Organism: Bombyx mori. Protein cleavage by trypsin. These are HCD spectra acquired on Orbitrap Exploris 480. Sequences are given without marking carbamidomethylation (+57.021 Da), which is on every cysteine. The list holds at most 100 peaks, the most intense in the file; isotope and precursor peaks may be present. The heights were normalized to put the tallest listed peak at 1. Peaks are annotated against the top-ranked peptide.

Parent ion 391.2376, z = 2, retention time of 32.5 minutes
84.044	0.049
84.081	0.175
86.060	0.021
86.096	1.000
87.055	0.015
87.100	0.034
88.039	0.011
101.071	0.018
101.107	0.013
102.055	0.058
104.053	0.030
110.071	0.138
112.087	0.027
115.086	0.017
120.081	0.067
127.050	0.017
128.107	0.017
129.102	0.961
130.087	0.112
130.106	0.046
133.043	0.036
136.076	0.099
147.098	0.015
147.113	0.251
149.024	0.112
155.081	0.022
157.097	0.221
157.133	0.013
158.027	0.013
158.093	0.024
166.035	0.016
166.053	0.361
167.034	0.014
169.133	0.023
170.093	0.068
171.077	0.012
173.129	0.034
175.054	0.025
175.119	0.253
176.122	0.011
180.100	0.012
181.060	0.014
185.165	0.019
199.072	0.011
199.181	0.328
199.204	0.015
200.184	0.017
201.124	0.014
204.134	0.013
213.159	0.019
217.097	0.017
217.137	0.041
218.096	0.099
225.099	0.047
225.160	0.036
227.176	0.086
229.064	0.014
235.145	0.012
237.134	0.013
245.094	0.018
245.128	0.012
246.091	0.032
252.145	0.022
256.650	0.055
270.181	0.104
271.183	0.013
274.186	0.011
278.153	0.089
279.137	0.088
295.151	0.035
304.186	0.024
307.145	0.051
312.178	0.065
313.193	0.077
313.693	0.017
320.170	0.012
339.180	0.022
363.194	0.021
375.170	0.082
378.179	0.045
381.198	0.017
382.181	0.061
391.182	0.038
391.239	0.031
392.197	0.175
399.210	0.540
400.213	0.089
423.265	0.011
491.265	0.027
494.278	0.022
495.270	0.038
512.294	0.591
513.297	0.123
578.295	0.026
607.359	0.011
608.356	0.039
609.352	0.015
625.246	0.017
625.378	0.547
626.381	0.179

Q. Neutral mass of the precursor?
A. A neutral mass of 780.461 Da follows from (m/z − 1.00728) × 2.

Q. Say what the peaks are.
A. 86.096 (imm. L/I), 129.102 (a_2), 512.294 (y_4), 625.378 (y_5), 399.210 (y_3), 199.181 (int LL-CO), 175.119 (y_1), 157.097 (b_2), 626.381 (y_5 M+1), 110.071 (imm. H), 513.297 (y_4 M+1), 270.181 (b_3), 400.213 (y_3 M+1), 227.176 (int LL), 313.193 (y_5^2), 312.178 (y_2), 382.181 (y_3-NH3), 256.650 (y_4^2), 225.099 (int SH), 130.106 (a_2 M+1), 608.356 (y_5-NH3), 495.270 (y_4-NH3), 295.151 (y_2-NH3), 173.129 (int LS-CO), 87.100 (imm. L/I M+1), 391.239 (prec^2), 112.087 (imm. R-NH3), 158.093 (y_1-NH3), 185.165 (int VL-CO), 213.159 (int VL), 381.198 (y_3-H2O), 313.693 (y_5^2 M+1), 200.184 (int LL-CO M+1), 201.124 (int LS), 271.183 (b_3 M+1), 176.122 (y_1 M+1), 607.359 (b_6)

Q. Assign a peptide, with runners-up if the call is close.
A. GVLLSHR 0.95

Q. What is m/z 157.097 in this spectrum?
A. m/z 157.097 is b_2: the first 2 residues (GV), charge 1+.

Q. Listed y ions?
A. y1, y2, y3, y4 and y5.

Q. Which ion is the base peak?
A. m/z 86.096 is labelled imm. L/I, which refers to the immonium ion of leucine or isoleucine.